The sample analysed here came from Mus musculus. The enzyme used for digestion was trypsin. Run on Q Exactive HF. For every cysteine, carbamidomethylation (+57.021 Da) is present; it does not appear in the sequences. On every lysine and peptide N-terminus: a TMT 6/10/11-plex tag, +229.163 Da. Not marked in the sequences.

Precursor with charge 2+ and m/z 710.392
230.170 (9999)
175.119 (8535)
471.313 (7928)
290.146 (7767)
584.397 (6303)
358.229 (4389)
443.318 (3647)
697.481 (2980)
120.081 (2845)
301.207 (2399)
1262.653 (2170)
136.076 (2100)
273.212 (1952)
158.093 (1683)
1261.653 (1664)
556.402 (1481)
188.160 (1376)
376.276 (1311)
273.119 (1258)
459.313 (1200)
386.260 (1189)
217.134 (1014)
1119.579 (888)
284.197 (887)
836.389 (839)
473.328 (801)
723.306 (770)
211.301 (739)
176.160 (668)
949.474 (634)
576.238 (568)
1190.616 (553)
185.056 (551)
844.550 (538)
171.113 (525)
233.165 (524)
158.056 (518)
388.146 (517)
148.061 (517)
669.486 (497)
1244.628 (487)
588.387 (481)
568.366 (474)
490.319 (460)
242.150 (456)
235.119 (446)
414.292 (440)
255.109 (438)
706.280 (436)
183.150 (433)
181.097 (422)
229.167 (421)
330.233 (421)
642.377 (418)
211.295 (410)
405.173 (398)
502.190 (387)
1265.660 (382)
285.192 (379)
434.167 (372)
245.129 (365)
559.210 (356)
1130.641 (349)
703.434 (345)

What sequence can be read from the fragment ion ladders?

A precursor at m/z 710.392 with charge 2+ means a neutral mass of 1418.769 Da.

y ions: C-terminus first, starting mass water plus a proton (19.018):
y1 175.119: +156.101 = R
y2 290.146: +115.027 = D
y3 405.173: +115.027 = D
y5 576.238: +171.065 = a gap that may be G + N (this step gives no order)
y6 723.306: +147.068 = F
y7 836.389: +113.083 = L/I
y8 949.474: +113.085 = L/I
y10 1119.579: +170.105 = a gap that may be A + V, or G + L/I (this step gives no order)
End of the y ladder to MH+: 300.20 = A with the terminal +229.16

b ions read from the N-terminal end; the starting point is a proton (1.007):
b1 301.207: +300.200 = A with the terminal +229.16
b2 358.229: +57.022 = G
b3 471.313: +113.084 = L/I
b4 584.397: +113.084 = L/I
b5 697.481: +113.084 = L/I
b6 844.550: +147.069 = F
b? 1130.641: +286.091 = a gap of unknown composition
From the end of the b ladder to the whole peptide (MH+, less water): 271.13 = a gap that may be D + R (this step gives no order)

The steps fix AGLLLF[171.065 Da]DDR, where a mass stands for residues that they leave open. I and L are not distinguished.

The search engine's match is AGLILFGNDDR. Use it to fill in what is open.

171.065: GN, 171.064 by calculation
Calculated mass 1418.772 Da; observed 1418.769 Da.

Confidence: very strong
What each peak is:
ion	m/z
imm F	120.081
y1-NH3	158.093
internal-GL	171.113
y1	175.119
cleaved tag	230.170
y2-NH3	273.119
a1	273.212
internal-GLI	284.197
y2	290.146
b1	301.207
a2	330.233
b2	358.229
y3-NH3	388.146
y3	405.173
internal-FGND	434.167
a3	443.318
b3	471.313
y4-NH3	502.190
a4	556.402
y5-NH3	559.210
y5	576.238
b4	584.397
a5	669.486
b5	697.481
y6-NH3	706.280
y6	723.306
y7	836.389
b6	844.550
y8	949.474
y10	1119.579
b9	1130.641